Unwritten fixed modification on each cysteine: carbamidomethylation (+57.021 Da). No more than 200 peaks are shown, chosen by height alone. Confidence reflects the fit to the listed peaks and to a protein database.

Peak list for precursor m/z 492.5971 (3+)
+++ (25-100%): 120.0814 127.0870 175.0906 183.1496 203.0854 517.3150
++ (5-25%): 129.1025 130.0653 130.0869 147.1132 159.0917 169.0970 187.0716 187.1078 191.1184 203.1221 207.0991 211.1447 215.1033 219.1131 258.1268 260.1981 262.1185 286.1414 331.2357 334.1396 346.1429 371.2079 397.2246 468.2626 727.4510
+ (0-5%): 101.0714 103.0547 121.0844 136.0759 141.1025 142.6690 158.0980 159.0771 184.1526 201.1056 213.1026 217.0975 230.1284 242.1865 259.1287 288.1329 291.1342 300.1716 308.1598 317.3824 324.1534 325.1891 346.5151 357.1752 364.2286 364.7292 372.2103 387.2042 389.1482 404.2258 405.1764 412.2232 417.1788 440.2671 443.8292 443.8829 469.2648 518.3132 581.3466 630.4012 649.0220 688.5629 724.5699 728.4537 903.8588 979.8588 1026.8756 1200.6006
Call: AMVDAFNPIWALK, 99%
PTMs: none; Calculated mass: 1474.7643 Da; Precursor mass error: +3.5 ppm; Intensity explained: 73%; Bonds covered: 8 of 12; Source protein: Glutamate dehydrogenase (HMPREF9195_02299, A0AA87NKC4); Residues: 380-392; Observed mass: 1474.769 Da; Residues the ladder does not order: A1-M2, V3-D4, A5-N7
Peak labels:
y1: 147.1132
y2: 260.1981
y3: 331.2357
y4: 517.3150
y5: 630.4012
y6: 727.4510
y6 2+: 364.2286
b2: 203.0854
b4: 417.1788
y1-H2O: 129.1025
y1-NH3: 130.0869
y2-H2O: 242.1865
a2: 175.0906
internal DA-CO: 159.0771
internal PI-CO: 183.1496
internal DA: 187.0716
internal VD-CO: 187.1078
internal AF-CO: 191.1184
internal PI: 211.1447
internal VD: 215.1033
internal AF: 219.1131
internal WA-CO: 230.1284
internal WA: 258.1268
internal FN: 262.1185
internal VDA: 286.1414
internal IW: 300.1716
internal NPI: 325.1891
internal DAF: 334.1396
internal MVD: 346.1429
internal IWA: 371.2079
internal PIW: 397.2246
internal PIWA: 468.2626
internal PIWAL: 581.3466
Imm-F: 120.0814
Imm-W: 159.0917
Imm-F iso1: 121.0844
internal PI-CO iso1: 184.1526
internal WA iso1: 259.1287
internal IWA iso1: 372.2103
internal PIWA iso1: 469.2648
y4 iso1: 518.3132
y6 iso1: 728.4537

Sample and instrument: Sample details: material: cell pellet. The proteins were cleaved with trypsin. MS instrument: Q Exactive.